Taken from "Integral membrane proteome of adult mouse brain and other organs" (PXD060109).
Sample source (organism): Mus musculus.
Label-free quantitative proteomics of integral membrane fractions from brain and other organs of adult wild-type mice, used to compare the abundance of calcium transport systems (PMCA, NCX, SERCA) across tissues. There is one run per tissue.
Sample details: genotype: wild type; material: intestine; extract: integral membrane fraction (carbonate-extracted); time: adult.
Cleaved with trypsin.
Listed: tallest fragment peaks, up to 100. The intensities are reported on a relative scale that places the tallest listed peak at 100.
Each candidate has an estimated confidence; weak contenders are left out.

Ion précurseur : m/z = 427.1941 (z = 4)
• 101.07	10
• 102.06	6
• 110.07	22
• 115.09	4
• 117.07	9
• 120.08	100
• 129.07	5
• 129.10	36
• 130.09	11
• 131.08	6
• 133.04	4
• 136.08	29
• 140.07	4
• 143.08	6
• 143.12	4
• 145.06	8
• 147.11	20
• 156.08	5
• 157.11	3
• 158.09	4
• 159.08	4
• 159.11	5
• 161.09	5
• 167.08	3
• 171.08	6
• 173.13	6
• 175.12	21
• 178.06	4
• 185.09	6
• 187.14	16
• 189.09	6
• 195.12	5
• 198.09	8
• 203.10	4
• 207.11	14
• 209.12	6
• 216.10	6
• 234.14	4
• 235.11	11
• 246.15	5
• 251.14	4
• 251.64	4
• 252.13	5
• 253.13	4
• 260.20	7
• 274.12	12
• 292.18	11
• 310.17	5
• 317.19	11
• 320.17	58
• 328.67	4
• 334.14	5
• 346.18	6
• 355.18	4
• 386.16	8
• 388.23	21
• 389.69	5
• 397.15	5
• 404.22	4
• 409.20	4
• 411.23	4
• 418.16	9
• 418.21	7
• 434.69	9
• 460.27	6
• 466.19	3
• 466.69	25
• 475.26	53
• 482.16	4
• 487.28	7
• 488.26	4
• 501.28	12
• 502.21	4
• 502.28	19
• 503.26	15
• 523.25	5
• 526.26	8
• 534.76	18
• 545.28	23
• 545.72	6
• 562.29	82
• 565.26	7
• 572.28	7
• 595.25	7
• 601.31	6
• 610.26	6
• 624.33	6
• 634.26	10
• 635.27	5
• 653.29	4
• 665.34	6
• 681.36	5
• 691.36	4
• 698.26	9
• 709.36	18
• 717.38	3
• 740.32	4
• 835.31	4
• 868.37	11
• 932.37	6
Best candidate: RYPAGASAPHC[Carbamidomethyl]EM[Oxidation]SR
Probability: 0.99
Chemical formula: C69H108N24O23S2
Intensity explained: 29%
Bond coverage: 10 of 14
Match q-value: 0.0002
Source protein: Tapasin (Tapbp, Q9R233)
Residues whose order the peaks leave open: R1-Y2, C11-S14
Fragment annotation: {"E immonium": 102.06, "H immonium": 110.07, "C(cam) immonium": 133.04, "Y immonium": 136.08, "y1-H2O": 157.11, "y1-NH3": 158.09, "y1": 175.12, "internal GAS-H2O": 198.09, "b3^2": 209.12, "internal GAS": 216.10, "a2": 292.18, "b2": 320.17, "y6-CH4SO^2": 386.16, "y6^2": 418.16, "y7-CH4SO^2": 434.69, "a4": 460.27, "internal APHC[Carbamidomethyl]": 466.19, "y7^2": 466.69, "b4": 488.26, "y8^2": 502.21, "b5": 545.28, "y9^2": 545.72, "y5-CH4SO": 634.26, "y5": 698.26, "y6": 835.31, "y7-CH4SO": 868.37, "y7": 932.37}